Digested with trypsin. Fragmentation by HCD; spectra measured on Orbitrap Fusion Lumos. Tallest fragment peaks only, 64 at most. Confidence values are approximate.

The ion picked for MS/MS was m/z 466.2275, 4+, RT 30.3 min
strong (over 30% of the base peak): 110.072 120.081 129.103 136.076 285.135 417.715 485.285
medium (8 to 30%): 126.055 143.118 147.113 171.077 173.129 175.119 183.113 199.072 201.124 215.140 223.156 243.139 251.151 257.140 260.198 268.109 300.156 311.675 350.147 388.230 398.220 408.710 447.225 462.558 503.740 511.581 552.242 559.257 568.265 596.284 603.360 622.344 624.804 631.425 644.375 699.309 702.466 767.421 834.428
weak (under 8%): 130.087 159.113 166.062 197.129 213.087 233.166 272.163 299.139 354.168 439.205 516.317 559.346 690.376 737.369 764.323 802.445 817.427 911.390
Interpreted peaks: {"175.119": "y1 +R", "388.230": "y3 +VN", "485.285": "y4 +P", "622.344": "y5 +H", "311.675": "y5++", "737.369": "y6 +D", "834.428": "y7 +P", "417.715": "y7++", "503.740": "y9++ +GD", "568.265": "y10++ +E", "624.804": "y11++ +I", "462.558": "y12+++ +H", "511.581": "y13+++ +F", "408.710": "y7-H2O++", "559.257": "y10-H2O++", "199.072": "b2-H2O", "596.284": "b5-H2O", "173.129": "int. SI-CO", "183.113": "int. SI-H2O", "197.129": "int. PV", "201.124": "int. SI", "213.087": "int. DP", "223.156": "int. HI-CO", "251.151": "int. HI", "257.140": "int. FH-CO", "285.135": "int. FH", "300.156": "int. IEG", "350.147": "int. PDH", "398.220": "int. IFH", "110.072": "Imm-H", "120.081": "Imm-F"}
Peptide: ESIFHIEGDPDHPVNR [almost certain]
Theoretical neutral mass: 1860.8755 Da | Precursor mass error: +2.9 ppm | Explained intensity: 62% | Bond coverage: 11 of 15 | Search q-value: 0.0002 | Measured neutral mass: 1860.881 Da